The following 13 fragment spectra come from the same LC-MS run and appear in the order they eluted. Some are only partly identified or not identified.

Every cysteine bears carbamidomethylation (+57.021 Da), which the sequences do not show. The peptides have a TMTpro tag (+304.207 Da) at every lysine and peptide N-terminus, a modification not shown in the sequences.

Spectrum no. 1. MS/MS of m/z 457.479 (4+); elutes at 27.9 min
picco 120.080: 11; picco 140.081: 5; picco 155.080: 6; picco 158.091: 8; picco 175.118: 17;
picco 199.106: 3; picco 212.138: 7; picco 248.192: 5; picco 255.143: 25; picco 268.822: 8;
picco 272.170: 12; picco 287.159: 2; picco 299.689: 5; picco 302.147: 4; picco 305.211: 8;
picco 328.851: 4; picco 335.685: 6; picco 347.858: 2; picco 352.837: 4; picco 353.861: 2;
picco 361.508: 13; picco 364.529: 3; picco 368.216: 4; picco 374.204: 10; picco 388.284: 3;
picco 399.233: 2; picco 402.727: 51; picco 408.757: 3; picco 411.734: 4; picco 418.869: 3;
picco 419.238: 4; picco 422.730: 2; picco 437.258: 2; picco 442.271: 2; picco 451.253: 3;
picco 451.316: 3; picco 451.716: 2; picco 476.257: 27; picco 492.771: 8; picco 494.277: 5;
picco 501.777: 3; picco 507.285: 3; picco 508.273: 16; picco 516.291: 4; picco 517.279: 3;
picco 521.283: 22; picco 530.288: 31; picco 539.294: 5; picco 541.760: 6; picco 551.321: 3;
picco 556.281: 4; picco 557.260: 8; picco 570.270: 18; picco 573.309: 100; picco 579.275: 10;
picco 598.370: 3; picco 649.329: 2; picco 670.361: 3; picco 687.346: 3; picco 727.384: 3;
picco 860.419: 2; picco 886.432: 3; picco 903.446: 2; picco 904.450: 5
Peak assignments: 120.080 immonium F | 155.080 GP internal | 158.091 y1-NH3+ | 175.118 y1+ | 199.106 PT internal | 255.143 y2-NH3+ | 272.170 y2+ | 287.159 y5++ | 299.689 b2++ | 302.147 PGF internal | 305.211 cleaved tag | 335.685 y6++ | 368.216 b3++ | 402.727 b4-H3PO4++ | 418.869 b8+++ | 419.238 y3+ | 442.271 b1+ | 451.253 b5-H3PO4++ | 451.716 b4++ | 476.257 y4+ | 501.777 b6-H3PO4++ | 530.288 b7-H3PO4++ | 541.760 b6-H2O++ | 556.281 y5-NH3+ | 570.270 b7-H2O++ | 573.309 y5+ | 579.275 b7++ | 598.370 b2+ | 670.361 y6+ | 727.384 y7+
Candidate peptides:
1. HRHS[Phospho]PTGPPGFPR, 0.99
Modifications: phosphorylation on S4 | Monoisotopic mass: 1825.9062 Da

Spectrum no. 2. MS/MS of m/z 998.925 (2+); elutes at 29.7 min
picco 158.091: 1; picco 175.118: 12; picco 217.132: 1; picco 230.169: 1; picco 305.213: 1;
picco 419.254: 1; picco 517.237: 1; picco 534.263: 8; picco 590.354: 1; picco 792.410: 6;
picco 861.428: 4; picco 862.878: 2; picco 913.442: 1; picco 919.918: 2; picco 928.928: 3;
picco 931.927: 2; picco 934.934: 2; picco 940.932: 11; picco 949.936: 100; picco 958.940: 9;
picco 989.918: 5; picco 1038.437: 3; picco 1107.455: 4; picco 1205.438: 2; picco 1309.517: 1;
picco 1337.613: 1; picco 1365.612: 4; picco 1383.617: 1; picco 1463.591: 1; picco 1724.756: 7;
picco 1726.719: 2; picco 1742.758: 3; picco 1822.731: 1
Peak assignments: 158.091 y1-NH3+ | 175.118 y1+ | 305.213 cleaved tag | 517.237 y4-NH3+ | 534.263 y4+ | 590.354 b2+ | 792.410 b4+ | 861.428 b5-H3PO4+ | 862.878 b14-H3PO4++ | 949.936 prec-H3PO4++ | 989.918 prec-H2O++ | 1038.437 y10+ | 1107.455 y11-H3PO4+ | 1205.438 y11+ | 1309.517 y13-H3PO4+ | 1365.612 b11-H3PO4+ | 1463.591 b11+ | 1724.756 b14-H3PO4+ | 1822.731 b14+
Candidate peptides:
1. ERSDS[Phospho]GGSSSEPFDR, 0.80

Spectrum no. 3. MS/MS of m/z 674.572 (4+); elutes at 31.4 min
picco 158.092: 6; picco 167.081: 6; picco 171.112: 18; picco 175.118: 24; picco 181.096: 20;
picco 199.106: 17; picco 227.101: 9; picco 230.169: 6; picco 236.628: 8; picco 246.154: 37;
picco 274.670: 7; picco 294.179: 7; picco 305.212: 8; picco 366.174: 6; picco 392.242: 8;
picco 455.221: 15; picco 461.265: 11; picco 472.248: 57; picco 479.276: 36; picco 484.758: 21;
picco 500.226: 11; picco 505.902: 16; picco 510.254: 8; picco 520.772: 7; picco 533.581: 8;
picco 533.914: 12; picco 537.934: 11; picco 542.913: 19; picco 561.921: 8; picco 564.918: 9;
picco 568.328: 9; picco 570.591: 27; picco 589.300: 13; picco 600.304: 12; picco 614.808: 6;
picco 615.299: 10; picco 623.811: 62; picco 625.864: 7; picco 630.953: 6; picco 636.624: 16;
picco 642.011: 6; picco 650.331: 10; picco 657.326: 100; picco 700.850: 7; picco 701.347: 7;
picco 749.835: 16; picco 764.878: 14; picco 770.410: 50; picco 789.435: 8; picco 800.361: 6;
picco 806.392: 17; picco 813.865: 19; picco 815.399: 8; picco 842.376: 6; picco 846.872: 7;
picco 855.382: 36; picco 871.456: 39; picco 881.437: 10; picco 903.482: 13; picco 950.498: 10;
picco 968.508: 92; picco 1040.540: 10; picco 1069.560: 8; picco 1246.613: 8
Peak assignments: 158.092 y1-NH3+ | 171.112 LG internal | 175.118 y1+ | 181.096 TP-H2O internal | 199.106 TP internal | 227.101 PE internal | 236.628 y4++ | 246.154 y2+ | 305.212 cleaved tag | 392.242 b1+ | 455.221 y4-NH3+ | 461.265 b2-H2O+ | 472.248 y4+ | 479.276 b2+ | 484.758 y9++ | 500.226 b11+++ | 520.772 b7++ | 542.913 b12+++ | 589.300 b8++ | 600.304 y5+ | 623.811 b9-H3PO4++ | 657.326 y6+ | 700.850 b11-H3PO4++ | 701.347 b11-H3PO4++ iso1 | 749.835 b11++ | 764.878 b12-H3PO4++ | 770.410 y7+ | 789.435 b5+ | 813.865 b12++ | 815.399 b13-H3PO4++ | 855.382 b13-H2O++ | 871.456 y8+ | 903.482 b6+ | 950.498 y9-H2O+ | 968.508 y9+ | 1040.540 b7+ | 1069.560 y10+ | 1246.613 b9-H3PO4+
Candidate peptides:
1. SSPVNNHHS[Phospho]PGQTPTLGQPEAR, 0.99
Modifications: phosphorylation on S9 | Monoisotopic mass: 2694.2836 Da | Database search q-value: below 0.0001

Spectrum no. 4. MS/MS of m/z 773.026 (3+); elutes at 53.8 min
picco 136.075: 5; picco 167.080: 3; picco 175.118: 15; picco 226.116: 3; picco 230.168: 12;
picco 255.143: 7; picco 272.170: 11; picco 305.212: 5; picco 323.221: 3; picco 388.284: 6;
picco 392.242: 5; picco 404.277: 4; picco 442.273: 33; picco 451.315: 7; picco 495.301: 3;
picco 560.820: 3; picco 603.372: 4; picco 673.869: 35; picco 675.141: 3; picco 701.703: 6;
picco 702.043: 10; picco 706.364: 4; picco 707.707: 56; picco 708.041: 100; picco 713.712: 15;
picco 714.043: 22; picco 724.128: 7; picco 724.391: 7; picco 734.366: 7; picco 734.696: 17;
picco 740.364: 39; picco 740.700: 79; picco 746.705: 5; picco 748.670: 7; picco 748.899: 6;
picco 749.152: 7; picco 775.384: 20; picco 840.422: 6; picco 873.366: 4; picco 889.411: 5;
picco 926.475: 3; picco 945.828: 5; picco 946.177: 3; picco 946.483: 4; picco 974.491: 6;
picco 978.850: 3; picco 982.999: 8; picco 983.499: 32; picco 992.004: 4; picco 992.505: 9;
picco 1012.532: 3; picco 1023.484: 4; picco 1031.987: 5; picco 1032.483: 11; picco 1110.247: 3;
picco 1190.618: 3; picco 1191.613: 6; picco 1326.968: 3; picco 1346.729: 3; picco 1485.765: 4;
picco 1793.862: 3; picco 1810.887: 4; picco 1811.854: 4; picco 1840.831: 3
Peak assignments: 175.118 y1+ | 255.143 y2-NH3+ | 272.170 y2+ | 305.212 cleaved tag | 392.242 b1+ | 442.273 y4+ | 495.301 y6++ | 560.820 y7++ | 673.869 y9++ | 706.364 b5-H3PO4+ | 740.364 prec-H3PO4+++ | 740.700 prec-H3PO4+++ iso1 | 873.366 b6-H3PO4+ | 889.411 b11-H3PO4++ | 1346.729 y9+
Candidate peptides:
1. SS[Phospho]SASS[Phospho]PEMKDGLPR, 0.50
2. SSS[Phospho]ASS[Phospho]PEMKDGLPR, 0.30
3. SSSAS[Phospho]S[Phospho]PEMKDGLPR, 0.10
The doubt is over which residue is modified.

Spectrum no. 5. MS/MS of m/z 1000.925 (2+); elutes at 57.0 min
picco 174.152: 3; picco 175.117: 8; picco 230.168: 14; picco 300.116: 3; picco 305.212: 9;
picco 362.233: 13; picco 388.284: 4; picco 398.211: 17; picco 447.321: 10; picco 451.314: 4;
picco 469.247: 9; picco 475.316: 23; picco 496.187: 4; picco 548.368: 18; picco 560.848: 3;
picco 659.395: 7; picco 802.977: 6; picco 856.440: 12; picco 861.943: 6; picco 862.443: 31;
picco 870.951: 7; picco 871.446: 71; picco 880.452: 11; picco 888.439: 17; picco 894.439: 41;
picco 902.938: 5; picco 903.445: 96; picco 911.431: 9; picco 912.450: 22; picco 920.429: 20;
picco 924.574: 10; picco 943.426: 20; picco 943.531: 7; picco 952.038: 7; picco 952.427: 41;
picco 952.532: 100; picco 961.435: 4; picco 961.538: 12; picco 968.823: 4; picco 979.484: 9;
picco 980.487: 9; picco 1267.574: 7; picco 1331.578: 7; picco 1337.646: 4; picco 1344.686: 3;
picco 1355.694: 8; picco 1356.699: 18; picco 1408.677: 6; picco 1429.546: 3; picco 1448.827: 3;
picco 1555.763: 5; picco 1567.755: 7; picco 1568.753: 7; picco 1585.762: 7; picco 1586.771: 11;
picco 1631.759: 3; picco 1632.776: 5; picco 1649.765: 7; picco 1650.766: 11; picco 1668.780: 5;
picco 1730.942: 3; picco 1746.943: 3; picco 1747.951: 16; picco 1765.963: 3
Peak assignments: 175.117 y1+ | 305.212 cleaved tag | 362.233 b1+ | 398.211 y4-H3PO4+ | 447.321 a2+ | 469.247 y5-H3PO4+ | 475.316 b2+ | 496.187 y4+ | 659.395 b4+
Candidate peptides:
1. GLPSPY[Phospho]NM[Oxidation]SSAPGS[Phospho]R, 0.30
2. GLPSPYNM[Oxidation]S[Phospho]SAPGS[Phospho]R, 0.25
3. GLPSPYNM[Oxidation]SS[Phospho]APGS[Phospho]R, 0.20
4. GLPS[Phospho]PYNM[Oxidation]SSAPGS[Phospho]R, 0.10
The doubt is over which residue is modified.

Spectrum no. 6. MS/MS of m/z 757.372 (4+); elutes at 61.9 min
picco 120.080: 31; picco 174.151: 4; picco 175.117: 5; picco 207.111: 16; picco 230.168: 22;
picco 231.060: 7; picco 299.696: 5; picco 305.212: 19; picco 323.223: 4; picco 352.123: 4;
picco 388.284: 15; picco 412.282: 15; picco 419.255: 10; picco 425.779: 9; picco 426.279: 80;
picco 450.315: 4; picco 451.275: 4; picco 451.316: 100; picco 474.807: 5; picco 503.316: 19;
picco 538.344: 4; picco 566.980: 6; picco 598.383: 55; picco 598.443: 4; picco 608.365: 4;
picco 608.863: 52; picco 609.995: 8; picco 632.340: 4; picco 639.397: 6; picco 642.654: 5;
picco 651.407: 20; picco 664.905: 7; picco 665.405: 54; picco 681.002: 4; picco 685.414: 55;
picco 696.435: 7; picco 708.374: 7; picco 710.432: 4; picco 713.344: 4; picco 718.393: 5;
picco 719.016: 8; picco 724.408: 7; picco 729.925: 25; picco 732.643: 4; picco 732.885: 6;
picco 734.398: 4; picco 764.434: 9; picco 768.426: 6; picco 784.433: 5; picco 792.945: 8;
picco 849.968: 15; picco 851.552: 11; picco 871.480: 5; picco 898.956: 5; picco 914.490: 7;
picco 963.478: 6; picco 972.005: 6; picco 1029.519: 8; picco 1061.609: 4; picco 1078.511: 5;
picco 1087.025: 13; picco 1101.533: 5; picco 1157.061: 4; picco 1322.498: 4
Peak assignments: 120.080 immonium F | 231.060 DD internal | 299.696 y2++ | 305.212 cleaved tag | 419.255 b1+ | 426.279 b2++ | 451.316 y1+ | 474.807 b3++ | 503.316 b4++ | 598.383 y2+ | 608.863 b6++ | 665.405 b7++ | 685.414 y3+ | 729.925 b8++ | 732.885 prec-H3PO4++++ | 764.434 b9-H3PO4++ | 792.945 b10-H3PO4++ | 849.968 b11-H3PO4++ | 851.552 b2+ | 871.480 y5+ | 898.956 b11++ | 914.490 b12-H3PO4++ | 963.478 b12++ | 972.005 b13-H3PO4++ | 1029.519 b14-H3PO4++ | 1078.511 b14++ | 1087.025 b15-H3PO4++ | 1101.533 y7+
Candidate peptides:
1. NKPGPNIES[Phospho]GNEDDDASFK, 0.99
Modifications: phosphorylation on S9 | Monoisotopic mass: 3025.4852 Da | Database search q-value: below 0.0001

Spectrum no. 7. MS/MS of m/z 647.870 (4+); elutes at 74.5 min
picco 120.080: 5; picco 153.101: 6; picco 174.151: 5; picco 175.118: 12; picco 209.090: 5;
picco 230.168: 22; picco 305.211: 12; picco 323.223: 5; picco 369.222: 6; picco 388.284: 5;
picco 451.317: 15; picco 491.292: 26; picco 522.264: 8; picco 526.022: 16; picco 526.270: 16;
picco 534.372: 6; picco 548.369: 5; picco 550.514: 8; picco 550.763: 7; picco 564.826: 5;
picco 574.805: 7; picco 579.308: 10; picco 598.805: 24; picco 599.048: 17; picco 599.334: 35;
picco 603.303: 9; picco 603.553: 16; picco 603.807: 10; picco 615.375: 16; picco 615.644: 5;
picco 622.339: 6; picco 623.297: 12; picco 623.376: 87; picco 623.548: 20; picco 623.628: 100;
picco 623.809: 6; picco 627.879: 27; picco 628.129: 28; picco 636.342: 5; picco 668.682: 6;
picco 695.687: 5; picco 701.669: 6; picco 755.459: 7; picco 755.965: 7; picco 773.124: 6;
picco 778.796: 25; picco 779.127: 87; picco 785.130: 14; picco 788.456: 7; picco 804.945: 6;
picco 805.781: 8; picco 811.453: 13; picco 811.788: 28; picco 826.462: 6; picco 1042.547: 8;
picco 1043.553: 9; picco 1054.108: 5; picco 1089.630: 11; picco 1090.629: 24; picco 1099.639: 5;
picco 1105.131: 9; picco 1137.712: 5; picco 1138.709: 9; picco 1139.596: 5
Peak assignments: 120.080 immonium F | 451.317 y1+ | 491.292 b3++ | 534.372 y4++ | 564.826 b4++ | 599.334 b5-H3PO4++ | 623.376 prec-H3PO4++++ | 623.628 prec-H3PO4++++ iso1 | 755.459 y8-H3PO4++ | 755.965 y8-H3PO4++ iso1
Candidate peptides:
1. EKDFS[Phospho]PEALKK, 0.99
Modifications: phosphorylation on S5 | Monoisotopic mass: 2587.4769 Da | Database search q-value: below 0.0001

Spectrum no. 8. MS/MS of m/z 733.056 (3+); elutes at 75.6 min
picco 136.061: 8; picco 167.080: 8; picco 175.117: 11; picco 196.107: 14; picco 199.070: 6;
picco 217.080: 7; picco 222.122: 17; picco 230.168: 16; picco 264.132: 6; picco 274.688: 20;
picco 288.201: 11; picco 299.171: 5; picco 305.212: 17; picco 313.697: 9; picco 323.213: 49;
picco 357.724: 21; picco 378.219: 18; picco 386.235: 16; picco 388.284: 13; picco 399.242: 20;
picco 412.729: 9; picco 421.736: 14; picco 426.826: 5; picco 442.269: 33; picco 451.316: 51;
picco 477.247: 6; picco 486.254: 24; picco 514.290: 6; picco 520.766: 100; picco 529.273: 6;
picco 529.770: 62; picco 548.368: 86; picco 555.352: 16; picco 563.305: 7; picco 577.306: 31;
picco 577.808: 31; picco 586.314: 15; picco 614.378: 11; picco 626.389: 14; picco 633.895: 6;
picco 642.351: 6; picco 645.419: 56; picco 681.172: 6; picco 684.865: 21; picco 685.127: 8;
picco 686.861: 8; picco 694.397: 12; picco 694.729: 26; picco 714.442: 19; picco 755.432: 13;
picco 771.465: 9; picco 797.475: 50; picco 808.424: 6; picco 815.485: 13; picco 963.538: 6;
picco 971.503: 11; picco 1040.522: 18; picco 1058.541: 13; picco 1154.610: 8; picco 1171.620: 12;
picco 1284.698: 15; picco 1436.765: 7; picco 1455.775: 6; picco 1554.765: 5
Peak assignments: 199.070 ES-H2O internal | 217.080 ES internal | 274.688 y2++ | 305.212 cleaved tag | 313.697 b3++ | 323.213 y3++ | 357.724 y4-H3PO4++ | 378.219 b4++ | 412.729 b5-H2O++ | 421.736 b5++ | 442.269 b1+ | 451.316 y1+ | 477.247 b6-H2O++ | 486.254 b6++ | 520.766 b7-H2O++ | 529.770 b7++ | 548.368 y2+ | 555.352 b2+ | 577.306 b8-H2O++ | 577.808 b8-H2O++ iso1 | 586.314 b8++ | 626.389 b3+ | 645.419 y3+ | 714.442 y4-H3PO4+ | 755.432 b4+ | 815.485 y5-H3PO4+ | 971.503 b6+ | 1040.522 b7-H2O+ | 1058.541 b7+ | 1171.620 b8+ | 1284.698 b9+
Candidate peptides:
1. HLAESESLLTS[Phospho]PPK, 0.99
Modifications: phosphorylation on S11 | Monoisotopic mass: 2196.1688 Da

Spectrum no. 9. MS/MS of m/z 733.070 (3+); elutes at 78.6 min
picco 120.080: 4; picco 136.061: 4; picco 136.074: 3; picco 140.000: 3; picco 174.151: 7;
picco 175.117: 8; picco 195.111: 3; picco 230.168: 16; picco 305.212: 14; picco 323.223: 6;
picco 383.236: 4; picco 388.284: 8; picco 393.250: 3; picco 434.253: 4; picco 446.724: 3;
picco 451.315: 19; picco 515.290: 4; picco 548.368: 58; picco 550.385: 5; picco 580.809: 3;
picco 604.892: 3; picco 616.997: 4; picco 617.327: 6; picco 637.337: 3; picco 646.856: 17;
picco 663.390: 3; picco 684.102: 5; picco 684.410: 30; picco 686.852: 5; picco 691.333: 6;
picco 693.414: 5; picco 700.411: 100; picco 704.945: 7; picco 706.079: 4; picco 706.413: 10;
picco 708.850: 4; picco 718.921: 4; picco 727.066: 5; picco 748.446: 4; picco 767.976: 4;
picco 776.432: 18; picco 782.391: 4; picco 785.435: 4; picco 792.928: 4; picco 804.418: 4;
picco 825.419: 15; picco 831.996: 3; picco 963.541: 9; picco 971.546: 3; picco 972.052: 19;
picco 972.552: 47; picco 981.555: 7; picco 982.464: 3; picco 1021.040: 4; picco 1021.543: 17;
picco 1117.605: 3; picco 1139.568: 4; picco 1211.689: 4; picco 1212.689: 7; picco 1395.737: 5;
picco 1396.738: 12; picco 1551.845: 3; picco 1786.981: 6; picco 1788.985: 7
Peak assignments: 305.212 cleaved tag | 434.253 b1+ | 451.315 y1+ | 548.368 y2+ | 604.892 y5++ | 663.390 y3+ | 691.333 b4-H3PO4+ | 700.411 prec-H3PO4+++ | 704.945 y7++ | 718.921 b8-H3PO4++ | 727.066 prec-H2O+++ | 748.446 SIKD internal | 767.976 y9-H3PO4++ | 776.432 b9-H3PO4++ | 804.418 b5-H3PO4+ | 825.419 b9++ | 1551.845 b9-H3PO4+
Candidate peptides:
1. EMGS[Phospho]LSIKDPK, 0.95
Modifications: phosphorylation on S4 | Monoisotopic mass: 2196.2047 Da | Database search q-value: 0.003

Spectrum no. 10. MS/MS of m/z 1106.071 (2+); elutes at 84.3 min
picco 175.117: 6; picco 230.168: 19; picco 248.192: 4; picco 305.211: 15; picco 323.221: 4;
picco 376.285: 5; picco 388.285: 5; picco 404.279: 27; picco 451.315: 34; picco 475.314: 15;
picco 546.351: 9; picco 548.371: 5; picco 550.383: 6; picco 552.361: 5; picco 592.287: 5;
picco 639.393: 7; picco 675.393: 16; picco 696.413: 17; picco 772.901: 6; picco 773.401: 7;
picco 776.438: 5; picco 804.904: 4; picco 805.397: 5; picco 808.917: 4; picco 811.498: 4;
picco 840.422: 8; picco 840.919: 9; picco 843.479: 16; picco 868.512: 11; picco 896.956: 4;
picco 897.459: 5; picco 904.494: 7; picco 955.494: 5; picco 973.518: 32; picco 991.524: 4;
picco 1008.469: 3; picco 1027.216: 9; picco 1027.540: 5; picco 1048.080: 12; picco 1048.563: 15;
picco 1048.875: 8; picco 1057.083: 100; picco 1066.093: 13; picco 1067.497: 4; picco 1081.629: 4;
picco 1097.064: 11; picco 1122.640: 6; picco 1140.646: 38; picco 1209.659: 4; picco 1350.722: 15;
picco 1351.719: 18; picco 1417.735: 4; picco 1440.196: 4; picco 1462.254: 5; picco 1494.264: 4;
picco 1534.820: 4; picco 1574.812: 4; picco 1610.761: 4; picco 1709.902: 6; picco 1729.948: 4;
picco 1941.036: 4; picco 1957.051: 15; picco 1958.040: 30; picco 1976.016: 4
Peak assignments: 305.211 cleaved tag | 376.285 a1+ | 404.279 b1+ | 451.315 y1+ | 475.314 b2+ | 546.351 b3+ | 552.361 y2+ | 639.393 y3+ | 675.393 b4+ | 696.413 y4+ | 776.438 b5+ | 843.479 y5+ | 904.494 b6+ | 973.518 b7-H3PO4+ | 1057.083 prec-H3PO4++ | 1097.064 prec-H2O++ | 1122.640 y8-H2O+ | 1140.646 y8+ | 1209.659 y9-H3PO4+
Candidate peptides:
1. VAAETQS[Phospho]PSLFGSTK, 0.95
Modifications: phosphorylation on S7 | Monoisotopic mass: 2210.1481 Da | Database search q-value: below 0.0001

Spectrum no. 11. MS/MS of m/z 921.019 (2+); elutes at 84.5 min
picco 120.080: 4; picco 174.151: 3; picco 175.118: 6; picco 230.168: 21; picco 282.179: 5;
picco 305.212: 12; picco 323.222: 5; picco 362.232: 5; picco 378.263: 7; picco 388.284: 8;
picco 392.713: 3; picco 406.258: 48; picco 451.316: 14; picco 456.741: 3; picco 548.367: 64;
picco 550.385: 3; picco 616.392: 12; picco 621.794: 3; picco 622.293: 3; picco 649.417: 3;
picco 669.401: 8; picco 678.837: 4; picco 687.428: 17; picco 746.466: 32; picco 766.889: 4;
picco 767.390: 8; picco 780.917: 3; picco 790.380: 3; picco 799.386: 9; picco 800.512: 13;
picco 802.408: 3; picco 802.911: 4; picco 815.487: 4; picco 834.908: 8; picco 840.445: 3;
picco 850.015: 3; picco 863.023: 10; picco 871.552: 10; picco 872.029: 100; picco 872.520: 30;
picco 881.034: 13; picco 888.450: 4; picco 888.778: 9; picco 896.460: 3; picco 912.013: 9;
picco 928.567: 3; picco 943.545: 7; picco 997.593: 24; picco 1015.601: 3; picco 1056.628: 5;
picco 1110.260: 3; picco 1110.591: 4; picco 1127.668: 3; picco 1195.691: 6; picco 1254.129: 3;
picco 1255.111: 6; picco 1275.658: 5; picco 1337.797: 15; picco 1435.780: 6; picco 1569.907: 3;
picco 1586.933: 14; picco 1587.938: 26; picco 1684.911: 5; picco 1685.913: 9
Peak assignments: 282.179 PLA internal | 305.212 cleaved tag | 378.263 a1+ | 406.258 b1+ | 451.316 y1+ | 548.367 y2+ | 616.392 b3+ | 649.417 y3+ | 669.401 y11-H3PO4++ | 687.428 b4+ | 746.466 y4+ | 800.512 b5+ | 815.487 y5-H3PO4+ | 871.552 b6+ | 872.029 prec-H3PO4++ | 912.013 prec-H2O++ | 928.567 b7+ | 943.545 y7-H3PO4+ | 997.593 b8-H3PO4+ | 1056.628 y8-H3PO4+ | 1127.668 y9-H3PO4+ | 1195.691 b10-H3PO4+ | 1275.658 b10-H2O+ | 1337.797 y11-H3PO4+ | 1435.780 y11+
Candidate peptides:
1. TPLALAGS[Phospho]PTPK, 0.99
Modifications: phosphorylation on S8 | Monoisotopic mass: 1840.0356 Da | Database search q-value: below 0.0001

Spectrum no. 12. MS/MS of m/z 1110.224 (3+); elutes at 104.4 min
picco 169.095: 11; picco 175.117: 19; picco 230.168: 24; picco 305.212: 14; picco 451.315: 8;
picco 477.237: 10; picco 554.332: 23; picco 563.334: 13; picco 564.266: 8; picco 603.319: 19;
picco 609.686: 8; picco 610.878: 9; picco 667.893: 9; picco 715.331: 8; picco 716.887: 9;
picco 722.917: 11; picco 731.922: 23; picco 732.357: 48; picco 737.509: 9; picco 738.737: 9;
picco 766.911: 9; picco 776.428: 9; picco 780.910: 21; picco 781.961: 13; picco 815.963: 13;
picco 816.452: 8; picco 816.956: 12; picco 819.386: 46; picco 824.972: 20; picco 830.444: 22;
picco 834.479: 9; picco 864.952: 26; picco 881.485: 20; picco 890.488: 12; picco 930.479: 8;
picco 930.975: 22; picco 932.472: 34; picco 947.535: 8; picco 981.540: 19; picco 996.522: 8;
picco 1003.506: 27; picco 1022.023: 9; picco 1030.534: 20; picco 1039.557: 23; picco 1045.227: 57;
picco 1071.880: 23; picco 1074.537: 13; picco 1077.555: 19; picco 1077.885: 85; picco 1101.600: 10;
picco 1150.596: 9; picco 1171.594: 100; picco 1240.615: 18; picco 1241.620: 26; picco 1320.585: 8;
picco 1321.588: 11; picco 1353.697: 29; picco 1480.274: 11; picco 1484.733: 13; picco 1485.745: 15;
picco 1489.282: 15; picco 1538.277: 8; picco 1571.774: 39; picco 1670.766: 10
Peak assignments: 169.095 PA internal | 175.117 y1+ | 305.212 cleaved tag | 477.237 y4+ | 554.332 b5-H3PO4++ | 564.266 y5+ | 603.319 b5++ | 610.878 b6-H3PO4++ | 667.893 b7-H3PO4++ | 715.331 y7-NH3+ | 716.887 b7++ | 731.922 b8-H3PO4++ | 732.357 y7+ | 737.509 b1+ | 780.910 b8++ | 819.386 y8+ | 824.972 b10-H3PO4++ | 830.444 b9++ | 864.952 b10-H2O++ | 890.488 b11-H3PO4++ | 930.479 b11-H2O++ | 932.472 y9+ | 1003.506 y10+ | 1030.534 b13-H3PO4++ | 1074.537 y11+ | 1077.555 prec-H3PO4+++ | 1171.594 y12+ | 1240.615 y13-H3PO4+ | 1241.620 y13-H3PO4+ iso1 | 1320.585 y13-H2O+ | 1321.588 y13-H2O+ iso1 | 1353.697 y14-H3PO4+ | 1484.733 y15-H3PO4+ | 1485.745 y15-H3PO4+ iso1 | 1571.774 y16-H3PO4+
Candidate peptides:
1. KSS[Phospho]VDLNQVSMLS[Phospho]PAALSPASSSQR, 0.50
2. KS[Phospho]SVDLNQVSMLS[Phospho]PAALSPASSSQR, 0.40
The doubt is over which residue is modified.

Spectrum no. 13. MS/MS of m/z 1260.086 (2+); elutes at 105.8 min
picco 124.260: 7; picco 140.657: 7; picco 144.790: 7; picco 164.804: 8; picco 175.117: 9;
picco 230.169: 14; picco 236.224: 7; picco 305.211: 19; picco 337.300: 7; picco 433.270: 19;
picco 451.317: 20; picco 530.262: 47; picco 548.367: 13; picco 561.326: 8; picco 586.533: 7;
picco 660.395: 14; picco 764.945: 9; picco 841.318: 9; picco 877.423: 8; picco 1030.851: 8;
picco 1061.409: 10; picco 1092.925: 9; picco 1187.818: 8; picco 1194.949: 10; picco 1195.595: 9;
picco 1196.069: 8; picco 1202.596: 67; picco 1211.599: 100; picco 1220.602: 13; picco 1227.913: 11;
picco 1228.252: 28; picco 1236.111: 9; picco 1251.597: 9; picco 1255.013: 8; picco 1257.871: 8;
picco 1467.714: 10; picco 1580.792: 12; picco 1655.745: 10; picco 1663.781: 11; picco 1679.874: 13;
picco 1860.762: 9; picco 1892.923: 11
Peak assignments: 175.117 y1+ | 305.211 cleaved tag | 433.270 b1+ | 530.262 y6+ | 561.326 b2+ | 660.395 b3+ | 841.318 y9+
Candidate peptides:
1. QQVSWEQEFLVGSS[Phospho]PGGSGR, 0.80
2. QQVSWEQEFLVGS[Phospho]SPGGSGR, 0.05
The doubt is over which residue is modified.

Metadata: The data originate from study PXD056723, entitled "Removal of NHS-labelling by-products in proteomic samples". Species in the dataset: Homo sapiens and Bos taurus. Recorded for this sample: strain: Expi293; material: cell line tryptic peptides; treatment: pooled quench conditions; extract: phosphopeptide enriched (Zr IMAC); pooled channels: Tris, hydroxylamine, methylamine quench. The proteins had been digested by trypsin. MS2 spectra: HCD, acquired on Orbitrap Ascend.